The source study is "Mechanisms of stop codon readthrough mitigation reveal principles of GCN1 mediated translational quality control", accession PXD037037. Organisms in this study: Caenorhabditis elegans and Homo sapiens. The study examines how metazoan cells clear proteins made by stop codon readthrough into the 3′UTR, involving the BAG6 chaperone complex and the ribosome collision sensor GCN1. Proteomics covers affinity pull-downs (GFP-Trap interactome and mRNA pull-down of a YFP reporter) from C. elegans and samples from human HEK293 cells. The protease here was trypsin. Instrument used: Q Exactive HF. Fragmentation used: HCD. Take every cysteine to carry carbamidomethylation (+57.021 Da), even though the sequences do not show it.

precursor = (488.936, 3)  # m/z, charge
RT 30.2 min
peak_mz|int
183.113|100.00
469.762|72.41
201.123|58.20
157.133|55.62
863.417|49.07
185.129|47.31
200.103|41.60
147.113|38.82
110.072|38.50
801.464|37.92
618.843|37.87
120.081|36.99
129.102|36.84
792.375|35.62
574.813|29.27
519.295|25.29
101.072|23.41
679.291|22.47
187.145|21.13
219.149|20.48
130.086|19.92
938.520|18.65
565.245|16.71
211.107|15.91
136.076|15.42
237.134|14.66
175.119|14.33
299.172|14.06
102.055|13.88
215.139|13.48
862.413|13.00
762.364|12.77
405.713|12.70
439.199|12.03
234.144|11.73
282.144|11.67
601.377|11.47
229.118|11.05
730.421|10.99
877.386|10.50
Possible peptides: {"EVAQVHAENAIRK": "confident, 99%"}
Formula: C62H105N21O20
Calculated monoisotopic mass: 1463.7845 Da
Share of listed intensity explained: 62%
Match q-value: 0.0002
From protein: Charged multivesicular body protein 1b (did-2, Q9TXI3)
Species: Caenorhabditis elegans
Annotated peaks: 147.113 = y1; 601.377 = y5; 730.421 = y6; 801.464 = y7; 938.520 = y8; 469.762 = y8^2; 519.295 = y9^2; 618.843 = y11^2; 229.118 = b2; 129.102 = y1-H2O; 130.086 = y1-NH3; 574.813 = y10-NH3^2; 211.107 = b2-H2O; 282.144 = b3-H2O; 102.055 = a1; 201.123 = a2; 157.133 = internal-AI-CO; 185.129 = internal-AI; 200.103 = internal-AQ; 237.134 = internal-VH; 299.172 = internal-VAQ; 101.072 = Imm-Q; 110.072 = Imm-H